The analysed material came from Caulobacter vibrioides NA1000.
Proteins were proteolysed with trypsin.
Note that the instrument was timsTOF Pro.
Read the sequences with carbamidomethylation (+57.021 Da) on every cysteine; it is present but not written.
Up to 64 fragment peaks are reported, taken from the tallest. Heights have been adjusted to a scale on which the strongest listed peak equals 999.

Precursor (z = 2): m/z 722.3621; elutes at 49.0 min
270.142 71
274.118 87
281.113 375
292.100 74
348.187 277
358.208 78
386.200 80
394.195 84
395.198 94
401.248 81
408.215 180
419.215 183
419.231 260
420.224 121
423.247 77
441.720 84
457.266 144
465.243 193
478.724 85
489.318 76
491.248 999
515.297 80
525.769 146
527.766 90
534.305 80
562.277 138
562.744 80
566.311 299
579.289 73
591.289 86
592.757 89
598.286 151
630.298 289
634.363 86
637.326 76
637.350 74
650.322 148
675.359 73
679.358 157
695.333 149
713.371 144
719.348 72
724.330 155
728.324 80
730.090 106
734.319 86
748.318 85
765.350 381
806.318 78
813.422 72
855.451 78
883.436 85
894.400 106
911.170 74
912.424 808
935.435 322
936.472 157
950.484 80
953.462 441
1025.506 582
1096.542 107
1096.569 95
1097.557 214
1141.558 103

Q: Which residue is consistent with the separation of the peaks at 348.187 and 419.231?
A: The match is alanine (A): gap 71.044, residue mass 71.037.

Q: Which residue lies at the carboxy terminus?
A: The residue is lysine (K).

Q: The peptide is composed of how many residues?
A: Residues: 14.

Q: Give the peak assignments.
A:
- 465.243: y5
- 579.289: y6 +N
- 650.322: y7 +A
- 765.350: y8 +D
- 912.424: y9 +F
- 1025.506: y10 +L
- 1096.542: y11 +A
- 630.298: y12++ +Y
- 348.187: b3 +ALY
- 419.231: b4 +A
- 748.318: y8-NH3
- 894.400: y9-H2O
- 713.371: precursor-H2O++

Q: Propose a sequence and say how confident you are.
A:
1. ALYALFDANGFGGK | 0.99

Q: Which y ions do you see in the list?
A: y5, y6, y7, y8, y9, y10, y11 and y12.